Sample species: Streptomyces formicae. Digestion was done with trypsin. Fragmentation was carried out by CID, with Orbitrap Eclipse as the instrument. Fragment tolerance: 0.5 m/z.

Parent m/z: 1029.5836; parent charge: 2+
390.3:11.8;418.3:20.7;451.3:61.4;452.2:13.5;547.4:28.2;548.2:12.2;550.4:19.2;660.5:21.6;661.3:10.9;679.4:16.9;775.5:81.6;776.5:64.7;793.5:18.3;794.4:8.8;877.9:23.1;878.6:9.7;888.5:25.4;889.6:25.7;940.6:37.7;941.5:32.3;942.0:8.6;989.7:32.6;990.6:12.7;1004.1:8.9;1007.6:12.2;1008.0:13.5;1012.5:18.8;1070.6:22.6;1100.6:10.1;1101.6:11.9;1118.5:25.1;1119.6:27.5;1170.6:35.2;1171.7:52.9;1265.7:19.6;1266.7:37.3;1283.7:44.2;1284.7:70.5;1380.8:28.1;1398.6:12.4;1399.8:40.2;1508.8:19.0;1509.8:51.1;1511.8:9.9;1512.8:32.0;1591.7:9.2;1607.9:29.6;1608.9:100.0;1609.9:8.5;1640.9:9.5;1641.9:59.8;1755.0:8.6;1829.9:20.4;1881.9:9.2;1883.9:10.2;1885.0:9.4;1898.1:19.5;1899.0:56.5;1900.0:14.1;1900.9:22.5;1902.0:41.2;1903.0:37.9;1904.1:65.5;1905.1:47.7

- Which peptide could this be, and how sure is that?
  - (+304.21)-LELDITEFNEVK(+304.21) | confident

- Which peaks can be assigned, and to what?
    390.3 a1
  418.3 b1
  451.3 y1
  452.2 y1 isotope
  547.4 b2
  548.2 b2 isotope
  550.4 y2
  660.5 b3
  661.3 b3 isotope
  679.4 y3
  775.5 b4
  793.5 y4
  794.4 y4 isotope
  888.5 b5
  940.6 y5
  989.7 b6
  990.6 b6 isotope
  1100.6 b7-H2O
  1118.5 b7
  1170.6 y7
  1265.7 b8
  1266.7 y8-NH3
  1283.7 y8
  1380.8 y9-H2O
  1508.8 b10
  1511.8 y10
  1607.9 b11
  1640.9 y11

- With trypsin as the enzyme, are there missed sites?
  No, none.